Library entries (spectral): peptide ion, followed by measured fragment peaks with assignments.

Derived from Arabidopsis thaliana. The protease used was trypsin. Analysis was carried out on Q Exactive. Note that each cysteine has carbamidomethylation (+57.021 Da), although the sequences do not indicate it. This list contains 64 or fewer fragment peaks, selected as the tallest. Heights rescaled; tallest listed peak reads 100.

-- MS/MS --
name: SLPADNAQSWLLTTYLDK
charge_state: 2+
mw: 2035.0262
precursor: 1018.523
(375.236 : 11)
(381.138 : 6)
(398.163 : 11)
(441.203 : 4)
(452.180 : 5)
(469.204 : 17) = int PADNA
(486.236 : 4)
(538.291 : 13) = y4
(580.248 : 6)
(597.266 : 12) = int PADNAQ
(631.811 : 2)
(639.338 : 18) = y5
(649.258 : 4)
(652.293 : 2) = b7-NH3
(667.261 : 6)
(684.291 : 4)
(740.386 : 33) = y6
(797.360 : 3)
(842.376 : 4)
(853.472 : 28) = y7
(900.944 : 6)
(909.953 : 27) = y16-NH3^2
(918.465 : 100) = y16^2
(966.564 : 19) = y8
(975.493 : 3)
(983.457 : 6)
(1013.215 : 6)
(1013.550 : 6)
(1096.541 : 8)
(1152.637 : 31) = y9
(1239.666 : 79) = y10
(1350.706 : 14) = y11-NH3
(1367.721 : 58) = y11
(1438.761 : 31) = y12
(1552.805 : 35) = y13
(1667.833 : 46) = y14
(1738.860 : 22) = y15
(1835.932 : 29) = y16
Certainty: 99%

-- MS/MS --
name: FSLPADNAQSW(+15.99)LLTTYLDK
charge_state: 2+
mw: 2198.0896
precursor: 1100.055
(330.188 : 8)
(375.232 : 16)
(398.168 : 11) = int PADN
(424.192 : 5)
(469.205 : 13) = int PADNA
(508.239 : 5)
(538.294 : 14) = y4
(580.240 : 6)
(597.260 : 10) = int PADNAQ
(639.335 : 23) = y5
(667.271 : 4)
(717.263 : 4)
(740.381 : 40) = y6
(798.379 : 5) = b8-H2O
(853.472 : 41) = y7
(908.949 : 6)
(917.948 : 26) = y16-NH3^2
(926.461 : 84) = y16^2
(966.550 : 15) = y8
(983.001 : 23) = y17^2
(999.439 : 7)
(1050.502 : 5)
(1112.534 : 8)
(1150.609 : 8) = y9-H2O
(1168.623 : 24) = y9
(1255.650 : 73) = y10
(1367.701 : 13)
(1383.712 : 59) = y11
(1454.757 : 39) = y12
(1568.790 : 34) = y13
(1683.818 : 45) = y14
(1754.880 : 27) = y15
(1851.932 : 100) = y16
Certainty: 90%